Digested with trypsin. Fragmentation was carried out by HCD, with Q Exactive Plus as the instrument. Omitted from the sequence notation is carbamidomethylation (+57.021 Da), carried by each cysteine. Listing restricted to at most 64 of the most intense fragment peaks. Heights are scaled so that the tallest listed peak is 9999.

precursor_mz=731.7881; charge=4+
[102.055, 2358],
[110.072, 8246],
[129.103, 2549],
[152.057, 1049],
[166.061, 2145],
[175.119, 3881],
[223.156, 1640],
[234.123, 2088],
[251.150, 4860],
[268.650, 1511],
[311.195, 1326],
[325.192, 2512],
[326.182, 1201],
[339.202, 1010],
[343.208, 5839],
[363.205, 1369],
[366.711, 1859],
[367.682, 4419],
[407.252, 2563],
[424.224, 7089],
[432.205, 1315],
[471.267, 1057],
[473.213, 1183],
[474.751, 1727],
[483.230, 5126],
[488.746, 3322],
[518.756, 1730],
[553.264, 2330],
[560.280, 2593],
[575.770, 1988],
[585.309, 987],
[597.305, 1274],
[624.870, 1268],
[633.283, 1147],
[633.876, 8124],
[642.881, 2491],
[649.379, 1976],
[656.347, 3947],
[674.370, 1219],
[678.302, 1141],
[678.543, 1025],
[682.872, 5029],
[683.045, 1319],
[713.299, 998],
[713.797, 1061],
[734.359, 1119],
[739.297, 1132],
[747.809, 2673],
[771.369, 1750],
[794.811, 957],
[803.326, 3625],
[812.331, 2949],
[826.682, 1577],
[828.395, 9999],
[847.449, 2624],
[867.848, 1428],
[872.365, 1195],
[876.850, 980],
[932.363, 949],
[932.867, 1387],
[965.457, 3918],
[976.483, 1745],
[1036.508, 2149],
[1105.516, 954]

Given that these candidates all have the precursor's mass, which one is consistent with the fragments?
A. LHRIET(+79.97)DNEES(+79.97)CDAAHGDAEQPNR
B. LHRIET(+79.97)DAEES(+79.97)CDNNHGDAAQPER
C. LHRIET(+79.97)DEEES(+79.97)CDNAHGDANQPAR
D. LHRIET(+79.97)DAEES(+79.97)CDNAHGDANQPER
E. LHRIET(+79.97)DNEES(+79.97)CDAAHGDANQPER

LHRIET(+79.97)DEEES(+79.97)CDNAHGDANQPAR (C).

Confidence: confident
Peak labels: 175.119 [y1], 343.208 [y3], 471.267 [y4], 585.309 [y5], 656.347 [y6], 771.369 [y7], 828.395 [y8], 965.457 [y9], 483.230 [y9++], 575.770 [y11++], 633.283 [y12++], 713.299 [y13++], 251.150 [b2], 407.252 [b3], 649.379 [b5], 325.192 [b5++], 473.213 [b7++], 326.182 [y3-NH3], 747.809 [y14-H3PO4++], 812.331 [y15-H3PO4++], 876.850 [y16-H3PO4++], 366.711 [b6-H3PO4++], 847.449 [b7-H3PO4], 424.224 [b7-H3PO4++], 976.483 [b8-H3PO4], 488.746 [b8-H3PO4++], 1105.516 [b9-H3PO4], 553.264 [b9-H3PO4++], 223.156 [a2], 102.055 [Imm-E], 110.072 [Imm-H], 713.797 [y13++ 13C]